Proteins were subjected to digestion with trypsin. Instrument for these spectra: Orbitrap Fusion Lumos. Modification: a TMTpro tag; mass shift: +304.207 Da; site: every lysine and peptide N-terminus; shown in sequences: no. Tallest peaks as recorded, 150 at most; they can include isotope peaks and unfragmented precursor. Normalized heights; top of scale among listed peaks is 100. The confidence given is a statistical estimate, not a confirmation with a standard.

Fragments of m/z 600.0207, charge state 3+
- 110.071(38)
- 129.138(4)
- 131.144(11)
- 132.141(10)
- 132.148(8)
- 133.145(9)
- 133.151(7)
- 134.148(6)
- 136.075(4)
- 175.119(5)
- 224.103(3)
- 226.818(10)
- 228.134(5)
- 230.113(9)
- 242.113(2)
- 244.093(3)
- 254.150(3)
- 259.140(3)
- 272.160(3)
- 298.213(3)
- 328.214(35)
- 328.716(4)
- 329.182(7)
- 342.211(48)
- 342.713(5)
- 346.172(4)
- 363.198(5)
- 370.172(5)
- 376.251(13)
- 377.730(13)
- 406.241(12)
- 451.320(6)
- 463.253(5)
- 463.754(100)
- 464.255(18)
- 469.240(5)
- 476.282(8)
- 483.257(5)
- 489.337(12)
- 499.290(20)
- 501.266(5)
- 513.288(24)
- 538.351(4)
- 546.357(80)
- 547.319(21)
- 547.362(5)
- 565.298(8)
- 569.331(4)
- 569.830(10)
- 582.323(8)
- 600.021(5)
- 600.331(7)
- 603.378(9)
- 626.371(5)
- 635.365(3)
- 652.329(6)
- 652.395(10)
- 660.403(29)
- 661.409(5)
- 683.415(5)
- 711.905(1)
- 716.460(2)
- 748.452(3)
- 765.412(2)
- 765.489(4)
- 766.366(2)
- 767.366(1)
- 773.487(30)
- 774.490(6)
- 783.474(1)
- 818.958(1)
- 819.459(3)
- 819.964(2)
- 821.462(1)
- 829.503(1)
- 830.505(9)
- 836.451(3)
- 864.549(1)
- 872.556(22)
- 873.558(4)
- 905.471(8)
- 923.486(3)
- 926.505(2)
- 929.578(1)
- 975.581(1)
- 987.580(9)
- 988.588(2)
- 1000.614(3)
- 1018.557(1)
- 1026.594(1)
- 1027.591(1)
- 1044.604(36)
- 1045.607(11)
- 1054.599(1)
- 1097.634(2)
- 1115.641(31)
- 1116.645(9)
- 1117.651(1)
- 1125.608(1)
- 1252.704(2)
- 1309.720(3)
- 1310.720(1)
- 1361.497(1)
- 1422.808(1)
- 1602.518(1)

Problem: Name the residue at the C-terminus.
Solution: Arginine (R).

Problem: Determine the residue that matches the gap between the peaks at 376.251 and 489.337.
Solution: The residue mass of leucine or isoleucine (L/I) is 113.084, which matches the gap of 113.086.

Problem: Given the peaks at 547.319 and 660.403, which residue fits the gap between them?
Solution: Difference 113.084, in line with leucine or isoleucine (L/I) (residue mass 113.084).

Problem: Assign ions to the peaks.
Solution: y1 +R (175.12); y3 +ST (363.20); y4 +I (476.28); y5 +A (547.32); y6 +L (660.40); y7 +L (773.49); y8 +V (872.56); y9 +D (987.58); y10 +G (1044.60); y11 +A (1115.64); y12 +H (1252.70); y13 +G (1309.72); y14 +L (1422.81); y14^2 (711.91); b1 +A (376.25); b2 +L (489.34); b3 +G (546.36); b4 +H (683.42); b4^2 (342.21); b5^2 +A (377.73); b6^2 +G (406.24); b7 +D (926.51); b7^2 (463.75); b8^2 +V (513.29); b9^2 +L (569.83); b10^2 +L (626.37); y2-NH3 (259.14); y3-NH3 (346.17); y10-H2O (1026.59); y11-H2O (1097.63); precursor^3 (600.02); internal AGD (244.09); internal AIS-H2O (254.15); internal AIS (272.16); internal LLA (298.21); imm(H) (110.07); tag reporter (129.14); tag reporter (131.14); tag reporter (132.14); tag reporter (132.15); tag reporter (133.15); tag reporter (133.15); tag reporter (134.15); b4^2+i (342.71); b7^2+i (464.26); b3+i (547.36); y6+i (661.41); y7+i (774.49); y8+i (873.56); y9+i (988.59); y10-H2O+i (1027.59); y10+i (1045.61); y11+i (1116.65); y11+2i (1117.65); y13+i (1310.72)

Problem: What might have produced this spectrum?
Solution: ALGHAGDVLLAISTR
How sure: 99%

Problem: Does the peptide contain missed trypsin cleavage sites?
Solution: It has none.

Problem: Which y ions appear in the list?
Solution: y1, y3, y4, y5, y6, y7, y8, y9, y10, y11, y12, y13 and y14.

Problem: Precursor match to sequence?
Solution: -1.7 ppm, based on a calculated m/z of 600.0217.

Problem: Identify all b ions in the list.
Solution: b1, b2, b3, b4, b5, b6, b7, b8, b9 and b10.